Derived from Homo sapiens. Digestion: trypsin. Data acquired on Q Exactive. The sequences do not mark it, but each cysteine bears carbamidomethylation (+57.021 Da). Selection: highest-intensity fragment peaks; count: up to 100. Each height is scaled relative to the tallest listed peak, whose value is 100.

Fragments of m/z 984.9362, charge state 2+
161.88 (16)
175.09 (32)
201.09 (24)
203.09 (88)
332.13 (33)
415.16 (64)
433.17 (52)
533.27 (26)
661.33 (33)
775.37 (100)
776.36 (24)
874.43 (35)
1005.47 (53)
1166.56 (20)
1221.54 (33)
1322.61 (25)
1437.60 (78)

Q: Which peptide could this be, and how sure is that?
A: MAETVDTSEMVNGATEQR [0.99]

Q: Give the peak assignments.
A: [(775.37, "y7"), (203.09, "b2"), (1437.60, "y13"), (415.16, "b4-H2O"), (1005.47, "y9"), (433.17, "b4"), (874.43, "y8"), (661.33, "y6"), (332.13, "b3"), (1221.54, "y11"), (175.09, "a2"), (533.27, "y4"), (1322.61, "y12"), (201.09, "int. AE")]

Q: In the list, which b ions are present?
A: b2, b3 and b4.

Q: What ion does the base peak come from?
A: The identity of the m/z 775.37 peak is y7: the last 7 residues (NGATEQR), charge 1+.